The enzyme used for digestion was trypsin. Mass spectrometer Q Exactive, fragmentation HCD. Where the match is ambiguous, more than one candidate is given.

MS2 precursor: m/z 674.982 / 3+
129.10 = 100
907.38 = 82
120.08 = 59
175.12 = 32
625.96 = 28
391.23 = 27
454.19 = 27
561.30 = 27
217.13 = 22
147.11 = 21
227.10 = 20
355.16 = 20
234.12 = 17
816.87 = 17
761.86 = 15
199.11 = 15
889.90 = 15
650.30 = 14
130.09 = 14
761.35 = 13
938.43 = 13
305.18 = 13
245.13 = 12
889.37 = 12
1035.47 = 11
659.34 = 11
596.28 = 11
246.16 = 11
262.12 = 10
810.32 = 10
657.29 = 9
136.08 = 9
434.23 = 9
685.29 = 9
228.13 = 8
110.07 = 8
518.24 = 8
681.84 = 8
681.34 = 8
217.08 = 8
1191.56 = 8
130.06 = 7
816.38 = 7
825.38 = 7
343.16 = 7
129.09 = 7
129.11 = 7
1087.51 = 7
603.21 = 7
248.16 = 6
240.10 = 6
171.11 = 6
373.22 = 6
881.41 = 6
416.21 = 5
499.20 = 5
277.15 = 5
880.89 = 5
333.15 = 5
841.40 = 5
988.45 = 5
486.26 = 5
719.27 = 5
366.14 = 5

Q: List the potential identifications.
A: FPEQC(+57.02)GIGVKPC(+57.02)SEEGTK (confidence 99%)

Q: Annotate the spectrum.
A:
y1-H2O: 129.10
y8: 907.38
imm. F: 120.08
y17+++: 625.96
y8++: 454.19
a2: 217.13
y1: 147.11
internal PE: 227.10
internal PEQ: 355.16
y15-NH3++: 816.87
y14++ M+1: 761.86
internal PE-CO: 199.11
y16++: 889.90
y6: 650.30
y1-NH3: 130.09
y14++: 761.35
y17++: 938.43
y3: 305.18
b2: 245.13
b8: 889.37
y9: 1035.47
y11++: 596.28
y7: 810.32
y4: 434.23
internal PEQC(+57.02)GI: 685.29
internal GIG: 228.13
y9++: 518.24
y13++ M+1: 681.84
y13++: 681.34
internal SE: 217.08
y11: 1191.56
y15-H2O++: 816.38
y15++: 825.38
internal PC(+57.02)SEE: 603.21
y2: 248.16
internal GI: 171.11
y4-H2O: 416.21
y16-H2O++: 880.89
b9: 988.45
b6: 719.27